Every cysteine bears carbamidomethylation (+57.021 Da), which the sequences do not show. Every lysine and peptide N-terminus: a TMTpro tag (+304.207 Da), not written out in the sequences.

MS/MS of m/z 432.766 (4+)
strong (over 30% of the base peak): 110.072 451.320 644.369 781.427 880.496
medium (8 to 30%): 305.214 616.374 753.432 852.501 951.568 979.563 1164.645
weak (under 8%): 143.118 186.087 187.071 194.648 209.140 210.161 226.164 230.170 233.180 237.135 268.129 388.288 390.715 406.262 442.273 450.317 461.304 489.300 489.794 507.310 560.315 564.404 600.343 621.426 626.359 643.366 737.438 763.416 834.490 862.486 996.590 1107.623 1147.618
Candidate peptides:
1) TTHHVVQGLK [99%]
PTMs: only the fixed ones | Chemical formula: C65[13C]14H132N18[15N]4O20 | Monoisotopic mass: 1727.0339 Da | Explained intensity: 92% | Protein: Titin (TTN, A0A9F5I8Y1) | Neutral mass: 1727.035 Da
Peak assignments: 781.427 = b(4), 451.320 = y(1), 110.072 = immonium H, 644.369 = b(3), 880.496 = b(5), 753.432 = a(4), 852.501 = a(5), 979.563 = b(6), 951.568 = a(6), 305.214 = cleaved tag, 616.374 = a(3), 1164.645 = b(8), 621.426 = y(3), 507.310 = b(2), 1107.623 = b(7), 564.404 = y(2), 626.359 = b(3)-H2O, 209.140 = int HV-CO, 237.135 = int HV, 1147.618 = b(8)-NH3, 406.262 = b(1), 763.416 = b(4)-H2O, 226.164 = y(1)²⁺, 862.486 = b(5)-H2O, 489.300 = b(2)-H2O, 186.087 = int QG

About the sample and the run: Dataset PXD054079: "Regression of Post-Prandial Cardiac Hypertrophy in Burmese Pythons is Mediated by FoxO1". The sample under study is from Python bivittatus. Experimental condition: material: heart ventricle tissue; mixed: pooled feeding timepoints (TMT multiplex). The peptides result from digestion with trypsin. For these measurements the instrument was Q Exactive HF-X. The software merged each recognised isotope cluster into one peak at charge 1.